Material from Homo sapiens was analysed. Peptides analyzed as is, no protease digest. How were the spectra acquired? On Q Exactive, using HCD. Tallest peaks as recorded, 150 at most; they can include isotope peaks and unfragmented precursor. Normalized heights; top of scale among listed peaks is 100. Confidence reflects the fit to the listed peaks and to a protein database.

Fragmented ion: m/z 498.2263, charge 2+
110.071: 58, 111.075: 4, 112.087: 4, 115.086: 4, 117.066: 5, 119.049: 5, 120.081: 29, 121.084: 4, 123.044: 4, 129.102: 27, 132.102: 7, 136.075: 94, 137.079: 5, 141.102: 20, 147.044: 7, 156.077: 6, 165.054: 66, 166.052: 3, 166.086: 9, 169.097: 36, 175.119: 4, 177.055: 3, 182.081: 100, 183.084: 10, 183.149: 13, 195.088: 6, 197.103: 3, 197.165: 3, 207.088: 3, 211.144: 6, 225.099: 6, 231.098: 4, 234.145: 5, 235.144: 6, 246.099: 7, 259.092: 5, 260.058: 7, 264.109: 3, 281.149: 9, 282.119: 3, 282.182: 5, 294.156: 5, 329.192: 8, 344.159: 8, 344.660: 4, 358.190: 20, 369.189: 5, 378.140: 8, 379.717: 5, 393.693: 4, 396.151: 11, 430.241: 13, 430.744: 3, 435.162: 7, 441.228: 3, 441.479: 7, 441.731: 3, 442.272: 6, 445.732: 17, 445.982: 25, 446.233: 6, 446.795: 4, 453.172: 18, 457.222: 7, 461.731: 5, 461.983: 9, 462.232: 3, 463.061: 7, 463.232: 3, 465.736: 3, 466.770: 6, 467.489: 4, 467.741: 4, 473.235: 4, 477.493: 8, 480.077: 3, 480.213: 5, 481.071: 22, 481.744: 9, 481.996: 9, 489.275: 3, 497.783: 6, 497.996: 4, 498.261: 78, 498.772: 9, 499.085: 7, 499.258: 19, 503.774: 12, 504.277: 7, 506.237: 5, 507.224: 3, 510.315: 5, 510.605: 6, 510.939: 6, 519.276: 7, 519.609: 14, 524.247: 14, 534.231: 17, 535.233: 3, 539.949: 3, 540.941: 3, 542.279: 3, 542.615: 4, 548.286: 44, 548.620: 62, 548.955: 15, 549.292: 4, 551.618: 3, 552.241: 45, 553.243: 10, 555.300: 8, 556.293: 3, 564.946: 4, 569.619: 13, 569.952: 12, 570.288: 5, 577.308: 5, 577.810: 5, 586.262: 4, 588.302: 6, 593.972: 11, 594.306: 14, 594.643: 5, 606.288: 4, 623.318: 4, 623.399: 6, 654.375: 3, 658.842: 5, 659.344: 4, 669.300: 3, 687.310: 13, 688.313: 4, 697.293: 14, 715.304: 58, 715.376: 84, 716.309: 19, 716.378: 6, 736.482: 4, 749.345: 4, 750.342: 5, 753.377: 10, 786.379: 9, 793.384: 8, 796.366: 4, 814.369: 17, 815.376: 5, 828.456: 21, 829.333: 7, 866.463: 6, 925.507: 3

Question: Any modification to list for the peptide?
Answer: Modifications to report: none.

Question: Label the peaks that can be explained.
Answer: y1 182.08; y2 281.15; b2 259.09; b3 396.15; b4 453.17; b5 552.24; b6 715.30; b7 814.37; b3-H2O 378.14; b4-H2O 435.16; b5-H2O 534.23; b6-H2O 697.29; b7-H2O 796.37; a2 231.10; a5 524.25; a6 687.31; a7 786.38; int HGV 294.16; int HGVY 457.22; Imm-H 110.07; Imm-Y 136.08; Imm-H 13C 111.08; Imm-Y 13C 137.08; y1 13C 183.08; b5-H2O 13C 535.23; b5 13C 553.24; a6 13C 688.31; b6 13C 716.31; b7 13C 815.38

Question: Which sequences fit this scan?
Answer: EEHGVYVY (firm)

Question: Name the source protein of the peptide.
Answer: PAN2-PAN3 deadenylation complex catalytic subunit PAN2 (PAN2, Q504Q3), residues 843 to 850.

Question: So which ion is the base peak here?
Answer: The peak at m/z 182.081 is y1: the last residue (Y), charge 1+.